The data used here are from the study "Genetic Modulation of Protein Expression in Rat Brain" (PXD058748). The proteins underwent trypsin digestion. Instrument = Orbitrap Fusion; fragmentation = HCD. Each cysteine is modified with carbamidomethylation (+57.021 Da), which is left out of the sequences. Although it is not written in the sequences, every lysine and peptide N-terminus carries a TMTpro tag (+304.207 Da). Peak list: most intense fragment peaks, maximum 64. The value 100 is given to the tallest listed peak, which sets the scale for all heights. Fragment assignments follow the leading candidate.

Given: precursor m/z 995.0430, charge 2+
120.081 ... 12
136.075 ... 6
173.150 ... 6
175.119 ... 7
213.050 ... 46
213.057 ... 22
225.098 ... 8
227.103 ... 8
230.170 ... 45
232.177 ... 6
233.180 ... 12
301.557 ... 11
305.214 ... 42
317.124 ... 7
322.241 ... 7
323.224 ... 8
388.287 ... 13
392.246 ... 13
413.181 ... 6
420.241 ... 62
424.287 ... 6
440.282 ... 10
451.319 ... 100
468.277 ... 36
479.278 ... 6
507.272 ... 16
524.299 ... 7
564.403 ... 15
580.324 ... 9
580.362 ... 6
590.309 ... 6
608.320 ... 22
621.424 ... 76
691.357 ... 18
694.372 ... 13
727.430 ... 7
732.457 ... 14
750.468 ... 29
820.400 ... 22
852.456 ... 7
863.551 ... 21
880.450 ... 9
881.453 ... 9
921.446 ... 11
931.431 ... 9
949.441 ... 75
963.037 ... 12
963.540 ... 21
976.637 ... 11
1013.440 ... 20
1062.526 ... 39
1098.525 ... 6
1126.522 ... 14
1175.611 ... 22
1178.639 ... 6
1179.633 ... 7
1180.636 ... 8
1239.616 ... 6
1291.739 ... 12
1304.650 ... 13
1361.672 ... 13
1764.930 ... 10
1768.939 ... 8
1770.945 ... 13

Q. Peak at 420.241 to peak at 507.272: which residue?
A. Observed 87.031, residue mass 87.032, matched to serine (S).

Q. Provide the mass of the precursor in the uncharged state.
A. The neutral mass is 1988.071 Da, from (m/z − 1.00728) × 2.

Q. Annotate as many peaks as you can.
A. 305.214 -> cleaved tag | 392.246 -> a1+ | 420.241 -> b1+ | 451.319 -> y1+ | 479.278 -> a2+ | 507.272 -> b2+ | 564.403 -> y2+ | 580.324 -> a3+ | 590.309 -> b3-H2O+ | 608.320 -> b3+ | 621.424 -> y3+ | 691.357 -> b4-CH4SO+ | 732.457 -> y4-H2O+ | 750.468 -> y4+ | 820.400 -> b5-CH4SO+ | 863.551 -> y5+ | 949.441 -> b6-CH4SO+ | 963.037 -> prec-CH4SO++ | 963.540 -> prec-CH4SO++ M+1 | 976.637 -> y6+ | 1013.440 -> b6+ | 1062.526 -> b7-CH4SO+ | 1098.525 -> a7+ | 1126.522 -> b7+ | 1175.611 -> b8-CH4SO+ | 1239.616 -> b8+ | 1304.650 -> b9-CH4SO+ | 1361.672 -> b10-CH4SO+

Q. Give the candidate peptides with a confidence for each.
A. DSTM(ox)EEILEGLK
How sure: 99%